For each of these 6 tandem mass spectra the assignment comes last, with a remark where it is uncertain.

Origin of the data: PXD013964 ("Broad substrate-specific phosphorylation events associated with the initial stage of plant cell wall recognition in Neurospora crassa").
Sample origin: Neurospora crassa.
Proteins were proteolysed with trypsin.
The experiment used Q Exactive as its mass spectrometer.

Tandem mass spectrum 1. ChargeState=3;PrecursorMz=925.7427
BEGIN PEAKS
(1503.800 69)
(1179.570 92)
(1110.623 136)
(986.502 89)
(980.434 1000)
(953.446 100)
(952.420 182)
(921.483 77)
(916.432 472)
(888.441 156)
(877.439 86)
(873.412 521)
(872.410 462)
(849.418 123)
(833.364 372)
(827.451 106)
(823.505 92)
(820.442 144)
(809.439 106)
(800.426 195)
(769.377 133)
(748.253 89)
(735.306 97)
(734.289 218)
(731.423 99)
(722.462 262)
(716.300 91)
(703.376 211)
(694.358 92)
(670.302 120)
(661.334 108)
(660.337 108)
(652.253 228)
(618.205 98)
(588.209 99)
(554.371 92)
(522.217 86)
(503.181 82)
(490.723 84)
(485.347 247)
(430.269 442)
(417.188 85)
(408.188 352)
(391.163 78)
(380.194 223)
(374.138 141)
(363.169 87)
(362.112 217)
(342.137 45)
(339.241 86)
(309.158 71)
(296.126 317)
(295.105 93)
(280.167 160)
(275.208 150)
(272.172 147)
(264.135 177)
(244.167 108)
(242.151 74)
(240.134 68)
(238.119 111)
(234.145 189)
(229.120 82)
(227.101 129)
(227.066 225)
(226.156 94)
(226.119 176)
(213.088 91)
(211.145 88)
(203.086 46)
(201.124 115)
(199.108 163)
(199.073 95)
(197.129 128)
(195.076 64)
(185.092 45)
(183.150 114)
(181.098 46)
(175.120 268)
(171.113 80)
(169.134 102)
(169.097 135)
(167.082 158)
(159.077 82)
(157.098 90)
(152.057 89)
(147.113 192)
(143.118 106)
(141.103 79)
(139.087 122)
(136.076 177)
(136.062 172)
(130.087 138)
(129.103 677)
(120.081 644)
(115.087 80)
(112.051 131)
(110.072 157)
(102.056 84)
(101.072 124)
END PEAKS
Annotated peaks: 102.056: imm E, 120.081: imm F, 129.103: y1-H2O, 130.087: y1-NH3, 147.113: y1, 275.208: y2, 339.241: int PLK, 362.112: int PPS(+79.97), 417.188: b7 2+, 485.347: y4, 490.723: b8 2+, 522.217: b4, 554.371: y5-H3PO4, 588.209: int PPS(+79.97)PE, 670.302: b6-CH4SO, 722.462: y7-H3PO4, 734.289: b6, 820.442: y7, 823.505: y8-H3PO4, 833.364: b7, 849.418: y16-H3PO4 2+, 916.432: b8-CH4SO, 921.483: y8, 980.434: b8, 1110.623: y11-H3PO4
Shortlist: {"MM(+15.99)SRPDVFPPS(+79.97)PESAETPAS(+79.97)PLKK": "50%", "M(+15.99)MSRPDVFPPS(+79.97)PESAETPAS(+79.97)PLKK": "35%"}
The peaks do not settle the modification site.

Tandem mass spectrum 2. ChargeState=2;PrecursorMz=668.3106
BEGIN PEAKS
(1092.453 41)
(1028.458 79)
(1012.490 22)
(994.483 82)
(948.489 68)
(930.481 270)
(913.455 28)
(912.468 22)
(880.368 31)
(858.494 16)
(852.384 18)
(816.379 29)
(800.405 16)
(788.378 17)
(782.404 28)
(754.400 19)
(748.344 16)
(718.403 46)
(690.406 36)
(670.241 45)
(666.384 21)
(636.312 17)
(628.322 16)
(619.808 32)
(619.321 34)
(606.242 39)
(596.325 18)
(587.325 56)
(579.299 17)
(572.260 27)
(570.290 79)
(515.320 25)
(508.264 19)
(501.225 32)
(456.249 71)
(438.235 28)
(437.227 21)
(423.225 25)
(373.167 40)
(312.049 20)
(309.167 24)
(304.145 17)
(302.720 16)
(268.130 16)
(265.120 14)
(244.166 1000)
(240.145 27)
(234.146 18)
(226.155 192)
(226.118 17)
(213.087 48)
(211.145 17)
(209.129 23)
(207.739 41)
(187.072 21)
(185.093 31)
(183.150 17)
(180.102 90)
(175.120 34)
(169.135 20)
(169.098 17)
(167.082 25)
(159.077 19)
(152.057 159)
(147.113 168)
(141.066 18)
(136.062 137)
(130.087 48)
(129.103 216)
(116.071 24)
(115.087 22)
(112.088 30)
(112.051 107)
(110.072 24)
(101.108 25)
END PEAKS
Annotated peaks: 101.108: imm K, 112.088: imm R-NH3, 129.103: y1-H2O, 130.087: y1-NH3, 147.113: y1, 226.155: y2-H2O, 240.145: b2-CH4SO, 244.166: y2, 304.145: b2, 373.167: b3-H3PO4, 423.225: int PLPD, 438.235: y4-H2O, 456.249: y4, 501.225: b4-H3PO4, 572.260: b5-H3PO4, 606.242: b5-CH4SO, 619.321: precursor-H3PO4 2+, 636.312: precursor-CH4SO 2+, 666.384: y6, 670.241: b5, 782.404: b7-H3PO4, 816.379: b7-CH4SO, 852.384: a7, 880.368: b7, 994.483: b9-H3PO4, 1028.458: b9-CH4SO, 1092.453: b9
Shortlist: {"RM(+15.99)S(+79.97)QAPLPDPK": "99%"}

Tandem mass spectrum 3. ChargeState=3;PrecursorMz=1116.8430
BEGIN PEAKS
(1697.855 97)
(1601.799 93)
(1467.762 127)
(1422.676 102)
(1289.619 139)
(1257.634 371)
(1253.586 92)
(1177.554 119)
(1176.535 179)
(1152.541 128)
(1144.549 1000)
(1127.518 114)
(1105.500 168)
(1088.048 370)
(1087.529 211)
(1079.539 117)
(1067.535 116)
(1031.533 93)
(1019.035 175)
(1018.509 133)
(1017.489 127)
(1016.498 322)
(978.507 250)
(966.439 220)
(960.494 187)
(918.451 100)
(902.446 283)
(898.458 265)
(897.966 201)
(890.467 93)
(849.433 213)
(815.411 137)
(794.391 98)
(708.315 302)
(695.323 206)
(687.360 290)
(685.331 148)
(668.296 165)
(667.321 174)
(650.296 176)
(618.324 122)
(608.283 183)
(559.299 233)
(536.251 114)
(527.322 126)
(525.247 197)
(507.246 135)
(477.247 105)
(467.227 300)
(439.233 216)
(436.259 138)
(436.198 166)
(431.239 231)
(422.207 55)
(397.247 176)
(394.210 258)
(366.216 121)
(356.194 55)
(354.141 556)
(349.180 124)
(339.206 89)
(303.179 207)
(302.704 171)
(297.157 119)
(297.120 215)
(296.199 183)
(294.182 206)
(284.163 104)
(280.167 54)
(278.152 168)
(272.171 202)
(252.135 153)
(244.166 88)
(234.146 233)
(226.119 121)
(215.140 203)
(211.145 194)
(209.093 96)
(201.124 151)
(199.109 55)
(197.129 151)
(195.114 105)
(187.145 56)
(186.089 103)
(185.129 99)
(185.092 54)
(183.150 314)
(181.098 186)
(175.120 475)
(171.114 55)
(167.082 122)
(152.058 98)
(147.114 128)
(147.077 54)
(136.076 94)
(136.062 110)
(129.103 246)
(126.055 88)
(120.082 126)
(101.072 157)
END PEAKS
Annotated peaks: 101.072: a1, 175.120: y1, 186.089: b2, 297.120: b3-NH3, 297.157: int PAQ, 303.179: y2, 354.141: b4-NH3, 356.194: int GQGL, 394.210: int PPAQ, 431.239: y3, 467.227: b5-NH3, 559.299: y4, 667.321: b7-H2O, 668.296: b7-NH3, 685.331: b7, 687.360: y5, 815.411: y6, 902.446: y7, 978.507: b10-H3PO4, 1016.498: y8, 1087.529: y9, 1088.048: y21-H3PO4 2+, 1127.518: y10-NH3, 1144.549: y10, 1257.634: y11, 1467.762: y13
Shortlist: {"QGQGLSNPLT(+79.97)PPAQMGGS(+79.97)PIIGANSQQQQQR": "95%"}

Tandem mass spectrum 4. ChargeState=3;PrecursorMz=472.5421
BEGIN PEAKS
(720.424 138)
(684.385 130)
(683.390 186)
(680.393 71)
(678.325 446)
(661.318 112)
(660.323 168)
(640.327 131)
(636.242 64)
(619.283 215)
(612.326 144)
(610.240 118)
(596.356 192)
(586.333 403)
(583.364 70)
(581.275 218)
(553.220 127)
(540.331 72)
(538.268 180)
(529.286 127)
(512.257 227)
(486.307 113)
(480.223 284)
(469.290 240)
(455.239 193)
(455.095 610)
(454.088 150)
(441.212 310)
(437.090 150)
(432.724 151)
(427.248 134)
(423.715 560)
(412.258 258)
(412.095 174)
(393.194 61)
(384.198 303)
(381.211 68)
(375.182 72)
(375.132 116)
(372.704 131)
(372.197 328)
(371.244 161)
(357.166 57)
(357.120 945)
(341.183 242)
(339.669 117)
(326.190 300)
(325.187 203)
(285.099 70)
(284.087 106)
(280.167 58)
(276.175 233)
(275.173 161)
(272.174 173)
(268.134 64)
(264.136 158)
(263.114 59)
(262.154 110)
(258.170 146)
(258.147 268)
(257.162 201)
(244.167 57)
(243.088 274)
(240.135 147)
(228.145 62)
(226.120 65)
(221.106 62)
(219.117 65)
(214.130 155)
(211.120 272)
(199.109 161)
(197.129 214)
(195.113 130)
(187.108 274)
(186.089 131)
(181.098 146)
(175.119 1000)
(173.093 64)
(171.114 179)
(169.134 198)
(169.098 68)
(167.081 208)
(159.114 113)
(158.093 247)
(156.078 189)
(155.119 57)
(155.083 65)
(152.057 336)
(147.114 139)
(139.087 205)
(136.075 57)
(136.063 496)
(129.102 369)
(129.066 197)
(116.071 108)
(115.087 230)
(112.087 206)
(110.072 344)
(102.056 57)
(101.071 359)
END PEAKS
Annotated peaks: 101.071: imm Q, 112.087: imm R-NH3, 158.093: y1-NH3, 175.119: y1, 214.130: b2, 262.154: y2, 339.669: y6 2+, 375.182: y3-H2O, 384.198: b4-H3PO4, 393.194: y3, 455.239: b5-H3PO4, 480.223: y4, 512.257: b6-H3PO4, 553.220: b5, 581.275: y5, 610.240: b6, 640.327: b7-H3PO4, 660.323: y6-H2O, 678.325: y6
Shortlist: {"RGS(+79.97)TAGQPTSMSR": "75%", "RGST(+79.97)AGQPTSMSR": "20%"}
The peaks do not settle the modification site.

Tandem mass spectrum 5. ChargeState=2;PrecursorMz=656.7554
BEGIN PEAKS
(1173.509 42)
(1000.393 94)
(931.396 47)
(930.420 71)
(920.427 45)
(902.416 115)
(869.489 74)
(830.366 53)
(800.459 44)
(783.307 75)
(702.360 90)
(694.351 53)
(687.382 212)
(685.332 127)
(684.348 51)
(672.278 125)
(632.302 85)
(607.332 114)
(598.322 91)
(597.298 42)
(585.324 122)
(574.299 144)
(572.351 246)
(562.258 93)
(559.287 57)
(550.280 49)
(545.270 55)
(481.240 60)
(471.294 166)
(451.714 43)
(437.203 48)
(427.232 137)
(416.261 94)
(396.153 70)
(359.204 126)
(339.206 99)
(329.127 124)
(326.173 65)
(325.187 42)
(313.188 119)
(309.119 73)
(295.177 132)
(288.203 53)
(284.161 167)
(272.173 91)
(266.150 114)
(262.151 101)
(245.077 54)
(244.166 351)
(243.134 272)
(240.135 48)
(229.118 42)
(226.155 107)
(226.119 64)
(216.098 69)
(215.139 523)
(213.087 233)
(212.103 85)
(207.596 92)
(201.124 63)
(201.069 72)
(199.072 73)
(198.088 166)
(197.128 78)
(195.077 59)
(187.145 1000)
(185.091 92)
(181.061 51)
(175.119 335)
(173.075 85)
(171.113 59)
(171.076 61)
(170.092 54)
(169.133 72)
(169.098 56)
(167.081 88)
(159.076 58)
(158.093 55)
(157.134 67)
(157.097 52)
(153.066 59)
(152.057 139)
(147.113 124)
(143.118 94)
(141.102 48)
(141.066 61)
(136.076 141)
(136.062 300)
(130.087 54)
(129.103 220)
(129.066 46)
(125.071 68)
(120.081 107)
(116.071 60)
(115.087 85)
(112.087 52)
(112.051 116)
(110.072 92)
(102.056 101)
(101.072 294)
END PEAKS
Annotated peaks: 101.072: imm Q, 120.081: imm F, 129.103: y1-H2O, 130.087: y1-NH3, 147.113: y1, 187.145: a2, 197.128: b2-H2O, 215.139: b2, 226.155: y2-H2O, 244.166: y2, 284.161: b3-H3PO4, 313.188: y3-H3PO4, 427.232: y4-H3PO4, 574.299: y5-H3PO4, 672.278: y5, 702.360: y6-H3PO4, 783.307: y6-NH3, 1000.393: y8-H3PO4
Shortlist: {"TLS(+79.97)MQFNS(+79.97)PK": "85%", "T(+79.97)LSMQFNS(+79.97)PK": "10%"}
The peaks do not settle the modification site.

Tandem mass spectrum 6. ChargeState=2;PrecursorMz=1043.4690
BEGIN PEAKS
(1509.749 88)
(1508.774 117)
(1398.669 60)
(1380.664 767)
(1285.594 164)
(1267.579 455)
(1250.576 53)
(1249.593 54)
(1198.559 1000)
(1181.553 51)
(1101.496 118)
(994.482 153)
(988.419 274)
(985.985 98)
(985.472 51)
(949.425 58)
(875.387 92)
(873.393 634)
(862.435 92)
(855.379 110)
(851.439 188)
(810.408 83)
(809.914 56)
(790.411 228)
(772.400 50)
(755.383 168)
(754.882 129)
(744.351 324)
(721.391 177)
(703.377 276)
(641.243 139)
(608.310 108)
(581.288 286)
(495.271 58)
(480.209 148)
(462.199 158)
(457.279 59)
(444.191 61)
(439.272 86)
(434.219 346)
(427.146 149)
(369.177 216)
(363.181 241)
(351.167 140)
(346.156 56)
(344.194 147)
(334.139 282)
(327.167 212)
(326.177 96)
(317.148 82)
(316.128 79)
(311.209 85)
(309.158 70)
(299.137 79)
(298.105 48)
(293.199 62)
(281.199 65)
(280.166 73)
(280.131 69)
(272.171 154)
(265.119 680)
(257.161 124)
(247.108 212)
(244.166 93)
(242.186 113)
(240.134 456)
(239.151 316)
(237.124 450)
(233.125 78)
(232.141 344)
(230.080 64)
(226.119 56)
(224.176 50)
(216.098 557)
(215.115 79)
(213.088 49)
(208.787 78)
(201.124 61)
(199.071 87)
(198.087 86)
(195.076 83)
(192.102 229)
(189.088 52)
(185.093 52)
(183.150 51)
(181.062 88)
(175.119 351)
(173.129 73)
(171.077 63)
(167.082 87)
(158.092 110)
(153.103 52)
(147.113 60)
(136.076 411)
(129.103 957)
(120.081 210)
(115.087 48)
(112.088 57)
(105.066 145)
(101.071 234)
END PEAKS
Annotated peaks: 101.071: imm Q, 112.088: imm R-NH3, 120.081: imm F, 136.076: imm Y, 158.092: y1-NH3, 171.077: int TS-H2O, 175.119: y1, 189.088: int TS, 198.087: int SQ-H2O, 215.115: y2-NH3, 216.098: int SQ, 232.141: y2, 237.124: a2, 242.186: int KL, 247.108: b2-H2O, 257.161: int QK, 265.119: b2, 299.137: int TSQ-H2O, 317.148: int TSQ, 334.139: b3-H2O, 344.194: int SQK, 346.156: y3-NH3, 363.181: y3, 434.219: y4, 457.279: int SQKL, 462.199: b4-H2O, 480.209: b4, 581.288: y5, 608.310: b5, 703.377: b6-H2O, 721.391: b6, 744.351: y6, 754.882: y13-H3PO4 2+, 755.383: y13-H3PO4 2+ 13C, 790.411: b7-H3PO4, 855.379: y7-H2O, 862.435: y15-H3PO4 2+, 873.393: y7, 988.419: y8, 994.482: precursor-H3PO4 2+, 1101.496: y9, 1198.559: y10, 1267.579: y11-H3PO4, 1380.664: y12-H3PO4, 1508.774: y13-H3PO4
Shortlist: {"YTSQKLS(+79.97)PLDEYFAMGR": "99%"}